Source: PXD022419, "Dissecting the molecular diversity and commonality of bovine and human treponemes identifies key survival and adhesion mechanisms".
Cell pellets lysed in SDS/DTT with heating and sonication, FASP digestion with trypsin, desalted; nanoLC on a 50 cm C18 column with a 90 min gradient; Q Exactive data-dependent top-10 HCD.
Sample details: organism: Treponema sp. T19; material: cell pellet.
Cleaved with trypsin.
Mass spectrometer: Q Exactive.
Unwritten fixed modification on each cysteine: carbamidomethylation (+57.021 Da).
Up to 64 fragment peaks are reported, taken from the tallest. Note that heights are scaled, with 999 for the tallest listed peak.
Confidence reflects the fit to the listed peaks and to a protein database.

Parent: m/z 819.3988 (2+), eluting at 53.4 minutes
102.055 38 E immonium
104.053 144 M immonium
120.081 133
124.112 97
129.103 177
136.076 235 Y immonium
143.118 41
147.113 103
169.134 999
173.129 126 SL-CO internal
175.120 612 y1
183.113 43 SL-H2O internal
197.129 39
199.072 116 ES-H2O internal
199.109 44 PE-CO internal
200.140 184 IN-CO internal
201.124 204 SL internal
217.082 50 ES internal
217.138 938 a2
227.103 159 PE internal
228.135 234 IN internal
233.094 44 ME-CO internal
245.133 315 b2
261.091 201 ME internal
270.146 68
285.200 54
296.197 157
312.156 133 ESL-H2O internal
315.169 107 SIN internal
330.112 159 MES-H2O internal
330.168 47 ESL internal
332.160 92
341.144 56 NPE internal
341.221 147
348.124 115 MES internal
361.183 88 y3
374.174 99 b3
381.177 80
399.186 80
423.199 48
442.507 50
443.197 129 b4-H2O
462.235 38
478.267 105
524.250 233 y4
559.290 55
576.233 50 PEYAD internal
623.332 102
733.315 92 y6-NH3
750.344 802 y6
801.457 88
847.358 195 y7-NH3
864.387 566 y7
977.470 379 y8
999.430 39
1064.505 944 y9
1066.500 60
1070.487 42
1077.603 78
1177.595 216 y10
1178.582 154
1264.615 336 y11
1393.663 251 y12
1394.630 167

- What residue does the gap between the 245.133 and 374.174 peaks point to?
  The difference is 129.041, which corresponds to glutamate (E), residue mass 129.043.

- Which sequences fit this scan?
  LMESLSINPEYADR - 0.99

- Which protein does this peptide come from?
  FeS assembly ATPase SufC (HMPREF9195_01181, A0AA87TEY9, Treponema medium), residues 126 to 139.

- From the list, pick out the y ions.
  y1, y3, y4, y6, y7, y8, y9, y10, y11 and y12.

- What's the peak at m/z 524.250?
  m/z: 524.250 | Ion: y4 | Description: the last 4 residues (YADR), charge 1+